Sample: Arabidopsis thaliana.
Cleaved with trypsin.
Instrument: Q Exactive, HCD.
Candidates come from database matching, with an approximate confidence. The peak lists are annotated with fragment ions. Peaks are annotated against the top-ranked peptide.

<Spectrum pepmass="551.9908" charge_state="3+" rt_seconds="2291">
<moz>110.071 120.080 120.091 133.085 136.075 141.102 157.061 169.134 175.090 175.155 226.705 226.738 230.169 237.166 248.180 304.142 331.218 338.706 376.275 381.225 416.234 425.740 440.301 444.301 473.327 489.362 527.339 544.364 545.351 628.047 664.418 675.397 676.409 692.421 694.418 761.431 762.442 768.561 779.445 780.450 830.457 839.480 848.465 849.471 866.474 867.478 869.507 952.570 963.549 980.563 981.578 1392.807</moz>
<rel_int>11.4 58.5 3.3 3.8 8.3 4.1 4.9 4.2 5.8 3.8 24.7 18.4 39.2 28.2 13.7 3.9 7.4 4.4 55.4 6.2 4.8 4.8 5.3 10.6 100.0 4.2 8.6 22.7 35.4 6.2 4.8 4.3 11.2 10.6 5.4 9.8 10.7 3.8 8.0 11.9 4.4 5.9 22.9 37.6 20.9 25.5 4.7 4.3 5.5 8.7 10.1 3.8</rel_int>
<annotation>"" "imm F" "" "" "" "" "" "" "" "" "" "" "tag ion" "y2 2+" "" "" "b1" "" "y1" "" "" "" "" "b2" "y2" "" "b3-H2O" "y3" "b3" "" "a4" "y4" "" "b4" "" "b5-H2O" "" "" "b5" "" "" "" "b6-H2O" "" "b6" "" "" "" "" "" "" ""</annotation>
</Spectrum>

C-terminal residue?
Lysine, symbol K.

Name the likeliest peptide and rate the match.
(+229.16)-TITFSSLMAPK(+229.16) (0.99)